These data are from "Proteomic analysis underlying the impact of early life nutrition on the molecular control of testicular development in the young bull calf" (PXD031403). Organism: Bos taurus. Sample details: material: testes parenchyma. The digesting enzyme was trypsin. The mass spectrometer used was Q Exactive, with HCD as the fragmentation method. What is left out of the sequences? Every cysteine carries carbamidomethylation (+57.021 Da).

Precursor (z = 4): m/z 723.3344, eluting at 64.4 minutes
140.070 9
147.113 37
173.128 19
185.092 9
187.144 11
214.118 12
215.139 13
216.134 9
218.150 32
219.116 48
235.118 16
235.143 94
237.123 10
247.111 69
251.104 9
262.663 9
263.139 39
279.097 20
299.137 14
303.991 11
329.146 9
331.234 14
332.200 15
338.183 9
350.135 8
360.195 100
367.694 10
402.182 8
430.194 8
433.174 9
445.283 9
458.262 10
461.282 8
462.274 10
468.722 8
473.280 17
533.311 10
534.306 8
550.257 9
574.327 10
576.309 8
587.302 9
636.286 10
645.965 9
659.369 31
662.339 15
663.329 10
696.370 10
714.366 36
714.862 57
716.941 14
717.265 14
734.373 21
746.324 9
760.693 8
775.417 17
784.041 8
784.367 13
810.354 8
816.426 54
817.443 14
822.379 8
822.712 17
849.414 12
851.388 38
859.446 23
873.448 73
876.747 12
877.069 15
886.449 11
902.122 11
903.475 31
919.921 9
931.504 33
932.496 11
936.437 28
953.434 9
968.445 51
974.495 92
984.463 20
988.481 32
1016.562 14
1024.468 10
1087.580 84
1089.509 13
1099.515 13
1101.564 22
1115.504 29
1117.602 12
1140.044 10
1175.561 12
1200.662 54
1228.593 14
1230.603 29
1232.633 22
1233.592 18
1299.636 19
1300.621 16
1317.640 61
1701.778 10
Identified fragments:
147.113: y1 +K
461.282: y4 +ASR
576.309: y5 +D
734.373: y7 +GT
367.694: y7++
849.414: y8 +D
936.437: y9 +S
468.722: y9++
1099.515: y10 +Y
550.257: y10++
1701.778: y16
851.388: y16++
919.921: y17++ +H
968.445: y18++ +P
645.965: y18+++
1089.509: y20++ +LE
1140.044: y21++ +T
1175.561: y22++ +A
784.041: y22+++
822.379: y23+++ +D
263.139: b2 +VY
235.143: a2
350.135: int(YDA)
822.712: y23+++ iso1
Hits:
  VYYDATLEPHPFGETAYSDGTDASRK | 99%
Modifications: none
Chemical formula: C128H184N32O45
Mass error: -0.3 ppm
Explained intensity: 22%
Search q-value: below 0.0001
Observed mass: 2889.308 Da
Probable second peptide in the scan: VNDTIQIDLETGK (2+), giving b2 214.118, b3 329.146, b4 430.194, y6 662.339, y7 775.417, y8 903.475, y9 1016.562, y11 1232.633, b12 1299.636